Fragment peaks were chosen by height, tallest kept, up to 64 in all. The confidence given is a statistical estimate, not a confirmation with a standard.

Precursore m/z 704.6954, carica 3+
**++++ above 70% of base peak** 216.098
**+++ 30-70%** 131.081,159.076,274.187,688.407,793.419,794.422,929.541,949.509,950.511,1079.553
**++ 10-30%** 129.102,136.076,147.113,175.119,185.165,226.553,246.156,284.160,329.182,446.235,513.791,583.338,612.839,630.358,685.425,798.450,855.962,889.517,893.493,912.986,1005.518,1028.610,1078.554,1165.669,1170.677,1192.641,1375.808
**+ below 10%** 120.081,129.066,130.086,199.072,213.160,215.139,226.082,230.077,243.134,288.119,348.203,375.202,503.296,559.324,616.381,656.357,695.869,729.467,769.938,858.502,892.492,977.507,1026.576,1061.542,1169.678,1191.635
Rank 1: SAENDGYPLHVAEIIKEAR
Estimated probability: 99%
Other contenders: none found
Chemical formula: C92H146N26O31 | Precursor error: -0.2 ppm | Protein: 2-oxoacid:ferredoxin oxidoreductase, beta subunit (Ferpe_0350, H9UAE8) | Position in protein: 152-170 | Organism: Fervidobacterium pennivorans
Fragment ions:
131.081,a2
136.076,immonium Y
159.076,b2
175.119,y1
246.156,y2
288.119,b3
348.203,PLH internal
375.202,y3
503.296,y4
583.338,y10 2+
616.381,y5
688.407,y12 2+
729.467,y6
769.938,y13 2+
798.450,y14 2+
855.962,y15 2+
858.502,y7
912.986,y16 2+
929.541,y8
977.507,y17 2+
1028.610,y9
1165.669,y10
1375.808,y12
Probable second peptide in the scan: TNIEGVYAIGDVR, charge 2, m/z 703.87; its peaks: b2 216.098, y2 274.187, b3 329.182, y4 446.235, y5 559.324, y6 630.358, y7 793.419, y8 892.492, y9 949.509, y10 1078.554, y11 1191.635

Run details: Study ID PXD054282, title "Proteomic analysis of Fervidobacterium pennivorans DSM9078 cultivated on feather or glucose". Sample from Fervidobacterium pennivorans DSM 9078. Sample details: strain: DSM 9078; genome: CP003260. The protease here was trypsin. Note that the instrument was Orbitrap Exploris 480.